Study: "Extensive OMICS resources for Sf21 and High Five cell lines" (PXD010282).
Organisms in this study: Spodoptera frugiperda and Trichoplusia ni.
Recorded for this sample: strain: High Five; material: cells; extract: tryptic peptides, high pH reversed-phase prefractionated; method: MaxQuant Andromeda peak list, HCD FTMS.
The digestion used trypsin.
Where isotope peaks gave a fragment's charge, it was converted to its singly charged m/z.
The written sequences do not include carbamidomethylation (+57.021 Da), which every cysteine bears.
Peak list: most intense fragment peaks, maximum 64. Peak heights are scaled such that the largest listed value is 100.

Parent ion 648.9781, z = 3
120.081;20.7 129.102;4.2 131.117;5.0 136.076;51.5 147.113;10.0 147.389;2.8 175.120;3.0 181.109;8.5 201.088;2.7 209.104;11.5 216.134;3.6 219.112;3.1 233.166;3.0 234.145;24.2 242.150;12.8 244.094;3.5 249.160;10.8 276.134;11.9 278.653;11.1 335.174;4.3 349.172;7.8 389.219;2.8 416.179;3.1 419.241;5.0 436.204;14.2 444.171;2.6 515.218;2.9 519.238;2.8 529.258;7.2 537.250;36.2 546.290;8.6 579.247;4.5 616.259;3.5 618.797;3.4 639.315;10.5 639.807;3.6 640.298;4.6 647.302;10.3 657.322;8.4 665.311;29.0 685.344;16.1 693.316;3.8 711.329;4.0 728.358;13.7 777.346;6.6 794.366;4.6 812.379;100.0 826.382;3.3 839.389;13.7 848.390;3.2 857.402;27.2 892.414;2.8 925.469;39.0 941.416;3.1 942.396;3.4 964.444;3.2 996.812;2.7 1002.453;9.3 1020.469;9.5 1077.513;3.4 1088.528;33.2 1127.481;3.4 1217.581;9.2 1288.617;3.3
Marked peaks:
147.113,y1
234.145,y2
349.172,y3
436.204,y4
537.250,y5
665.311,y6
812.379,y7
925.469,y8
1088.528,y9
1217.581,y10
1288.617,y11
242.150,b2
529.258,b5
657.322,b6
728.358,b7
857.402,b8
1020.469,b9
129.102,y1-H2O
216.134,y2-H2O
519.238,y5-H2O
647.302,y6-H2O
794.366,y7-H2O
639.315,b6-H2O
640.298,b6-NH3
711.329,b7-NH3
839.389,b8-H2O
1002.453,b9-H2O
201.088,int(AE)
244.094,int(DQ)
276.134,int(FQ)
389.219,int(LFQ)
416.179,int(QTAD)
444.171,int(DQAE)
120.081,immonium F
136.076,immonium Y
Sequence: LQTADQAEYLFQTSDSK (99%)
Calculated mass: 1943.9113 Da; Precursor mass error: +0.6 ppm; Bond coverage: 13 of 16; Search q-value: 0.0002